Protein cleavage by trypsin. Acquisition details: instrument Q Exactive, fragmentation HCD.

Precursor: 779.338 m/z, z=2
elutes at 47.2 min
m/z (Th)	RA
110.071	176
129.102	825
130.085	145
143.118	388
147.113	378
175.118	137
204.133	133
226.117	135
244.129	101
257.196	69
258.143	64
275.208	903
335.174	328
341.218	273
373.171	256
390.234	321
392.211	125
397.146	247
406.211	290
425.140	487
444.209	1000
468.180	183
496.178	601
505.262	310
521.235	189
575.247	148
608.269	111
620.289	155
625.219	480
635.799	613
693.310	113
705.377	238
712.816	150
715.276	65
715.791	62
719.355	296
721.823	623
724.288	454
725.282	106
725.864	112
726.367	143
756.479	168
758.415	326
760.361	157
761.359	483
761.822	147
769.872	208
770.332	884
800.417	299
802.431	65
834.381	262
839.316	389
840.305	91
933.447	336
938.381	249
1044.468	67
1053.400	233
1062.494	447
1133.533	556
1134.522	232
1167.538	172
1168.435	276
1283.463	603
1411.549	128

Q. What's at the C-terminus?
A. K (lysine).

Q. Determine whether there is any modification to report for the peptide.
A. The answer is no.

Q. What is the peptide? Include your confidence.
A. DGDHAEVDVDDDKK (99%)

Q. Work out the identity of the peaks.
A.
147.113  y1
275.208  y2
390.234  y3
505.262  y4
620.289  y5
719.355  y6
834.381  y7
933.447  y8
1062.494  y9
1133.533  y10
635.799  y11(2+)
693.310  y12(2+)
721.823  y13(2+)
425.140  b4
496.178  b5
625.219  b6
724.288  b7
839.316  b8
938.381  b9
1053.400  b10
1168.435  b11
1283.463  b12
1411.549  b13
129.102  y1-18
130.085  y1-17
257.196  y2-18
712.816  y13-18(2+)
397.146  a4
468.180  a5
770.332  precursor-18(2+)
244.129  int. DK
110.071  imm H

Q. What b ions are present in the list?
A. b4, b5, b6, b7, b8, b9, b10, b11, b12 and b13.

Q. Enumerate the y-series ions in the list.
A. y1, y2, y3, y4, y5, y6, y7, y8, y9, y10, y11, y12 and y13.

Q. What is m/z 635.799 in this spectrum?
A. The ion observed at m/z 635.799 is y11(2+). It represents the last 11 residues (HAEVDVDDDKK), charge 2+.

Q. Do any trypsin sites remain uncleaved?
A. 1: after K13.